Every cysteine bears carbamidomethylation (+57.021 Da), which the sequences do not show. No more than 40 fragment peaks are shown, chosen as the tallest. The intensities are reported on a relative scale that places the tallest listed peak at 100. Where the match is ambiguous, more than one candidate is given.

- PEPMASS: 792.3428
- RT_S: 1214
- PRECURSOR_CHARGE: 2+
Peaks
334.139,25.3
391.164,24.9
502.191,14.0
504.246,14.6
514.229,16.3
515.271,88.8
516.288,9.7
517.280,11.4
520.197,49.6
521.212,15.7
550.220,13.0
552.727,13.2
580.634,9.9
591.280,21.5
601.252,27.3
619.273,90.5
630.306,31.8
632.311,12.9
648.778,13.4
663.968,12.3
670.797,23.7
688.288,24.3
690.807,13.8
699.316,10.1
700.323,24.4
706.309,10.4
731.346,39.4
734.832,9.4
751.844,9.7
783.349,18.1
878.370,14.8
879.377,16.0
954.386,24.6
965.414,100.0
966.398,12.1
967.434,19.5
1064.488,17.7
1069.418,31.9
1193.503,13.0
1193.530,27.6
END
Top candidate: DAGFEVSM(+15.99)TDPWGR
How sure: 99%
Molecular formula: C68H98N18O24S | Precursor mass error: -0.7 ppm | Explained intensity: 77% | Cleavages seen: 10 of 13 | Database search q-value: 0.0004 | Source protein: Lysophospholipase (DAPK24_012490, A0AAV5R1Z9) | Precursor neutral mass: 1582.671 Da
Fragment ions: 515.27 is y4, 630.31 is y5 +D, 731.35 is y6 +T, 878.37 is y7 +M(+15.99), 965.41 is y8 +S, 1064.49 is y9 +V, 1193.53 is y10 +E, 670.80 is y11(2+) +F, 699.32 is y12(2+) +G, 734.83 is y13(2+) +A, 391.16 is b4, 520.20 is b5 +E, 619.27 is b6 +V, 706.31 is b7 +S, 954.39 is b9 +M(+15.99)T, 1069.42 is b10 +D, 690.81 is y12-NH3(2+), 502.19 is b5-H2O, 601.25 is b6-H2O, 688.29 is b7-H2O, 591.28 is a6, 783.35 is prec-H2O(2+), 334.14 is internal GFE, 879.38 is y7+i

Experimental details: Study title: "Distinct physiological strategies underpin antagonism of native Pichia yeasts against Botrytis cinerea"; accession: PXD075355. Organisms in this study: Pichia kudriavzevii and Pichia kluyveri. Conditions of this sample: material: cells from culture; treatment: mono-culture. Digestion protease: trypsin. MS instrument: timsTOF Pro.